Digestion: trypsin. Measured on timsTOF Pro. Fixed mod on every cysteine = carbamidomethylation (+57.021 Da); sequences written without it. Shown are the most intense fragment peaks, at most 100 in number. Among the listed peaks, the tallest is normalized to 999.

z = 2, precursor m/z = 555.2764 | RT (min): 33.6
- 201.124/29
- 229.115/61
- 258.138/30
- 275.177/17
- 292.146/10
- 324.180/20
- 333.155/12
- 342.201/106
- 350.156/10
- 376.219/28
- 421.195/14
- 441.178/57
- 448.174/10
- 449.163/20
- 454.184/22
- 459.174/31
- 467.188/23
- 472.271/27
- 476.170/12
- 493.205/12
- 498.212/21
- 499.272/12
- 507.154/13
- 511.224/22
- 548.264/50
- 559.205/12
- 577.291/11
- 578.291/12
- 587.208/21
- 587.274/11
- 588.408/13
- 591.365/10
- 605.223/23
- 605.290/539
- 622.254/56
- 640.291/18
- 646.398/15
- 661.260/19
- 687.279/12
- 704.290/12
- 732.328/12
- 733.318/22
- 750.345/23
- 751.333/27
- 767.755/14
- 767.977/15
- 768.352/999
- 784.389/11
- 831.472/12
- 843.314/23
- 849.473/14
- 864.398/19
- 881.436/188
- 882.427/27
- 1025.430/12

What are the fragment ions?
376.219 = y3, 548.264 = y5, 605.290 = y6, 768.352 = y7, 881.436 = y8, 229.115 = b2, 342.201 = b3, 587.274 = y6-18, 750.345 = y7-18, 751.333 = y7-17, 864.398 = y8-17, 201.124 = a2

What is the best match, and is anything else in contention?
DLIYGGDTQK, confident

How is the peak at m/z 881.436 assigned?
Ion: y8. m/z: 881.436. Corresponds to the last 8 residues (IYGGDTQK), charge 1+.

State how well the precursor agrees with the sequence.
That is an error of -1.6 ppm, since the calculated m/z is 555.2773.